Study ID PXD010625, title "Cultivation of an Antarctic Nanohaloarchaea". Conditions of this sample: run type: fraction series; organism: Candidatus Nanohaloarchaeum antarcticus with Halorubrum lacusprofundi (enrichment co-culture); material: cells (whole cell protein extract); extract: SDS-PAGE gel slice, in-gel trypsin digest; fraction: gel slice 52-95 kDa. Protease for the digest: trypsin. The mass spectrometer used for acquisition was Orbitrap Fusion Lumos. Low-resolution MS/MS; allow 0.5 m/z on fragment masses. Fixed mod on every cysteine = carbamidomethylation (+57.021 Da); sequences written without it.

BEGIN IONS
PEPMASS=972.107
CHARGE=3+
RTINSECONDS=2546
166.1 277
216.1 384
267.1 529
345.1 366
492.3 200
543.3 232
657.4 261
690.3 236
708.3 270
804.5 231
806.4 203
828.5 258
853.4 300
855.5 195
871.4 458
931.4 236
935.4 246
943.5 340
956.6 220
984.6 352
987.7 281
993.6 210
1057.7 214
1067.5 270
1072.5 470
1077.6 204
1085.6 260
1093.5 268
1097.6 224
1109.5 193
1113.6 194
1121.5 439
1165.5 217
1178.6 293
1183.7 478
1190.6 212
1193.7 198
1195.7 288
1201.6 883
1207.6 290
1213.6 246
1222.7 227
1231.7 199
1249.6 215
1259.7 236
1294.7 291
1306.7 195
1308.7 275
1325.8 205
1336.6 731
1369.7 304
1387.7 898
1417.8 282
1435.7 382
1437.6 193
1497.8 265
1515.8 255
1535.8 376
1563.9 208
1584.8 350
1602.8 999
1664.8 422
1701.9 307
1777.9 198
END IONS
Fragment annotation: 166.1 y1 +F, 267.1 y2 +T, 828.5 y6, 943.5 y7 +D, 1072.5 y8 +E, 1201.6 y9 +E, 1387.7 y10 +W, 1515.8 y11 +Q, 1602.8 y12 +S, 1701.9 y13 +V, 216.1 b2 +SQ, 345.1 b3 +E, 492.3 b4 +F, 708.3 b6 +SE, 871.4 b7 +Y, 984.6 b8 +L, 1085.6 b9 +T, 543.3 b9²⁺, 1213.6 b10 +Q, 1369.7 y10-H2O, 690.3 b6-H2O, 853.4 b7-H2O, 1067.5 b9-H2O, 1294.7 b11-H2O
Matches:
  SQEFSEYLTQVSQWEEDRYLETF | 0.99
PTMs: none
Molecular formula: C131H184N30O46
Theoretical neutral mass: 2913.2981 Da
Intensity explained: 47%
Backbone bonds with an ion: 17 of 22
Residues the ladder does not order: S1-Q2, S5-E6, R18-E21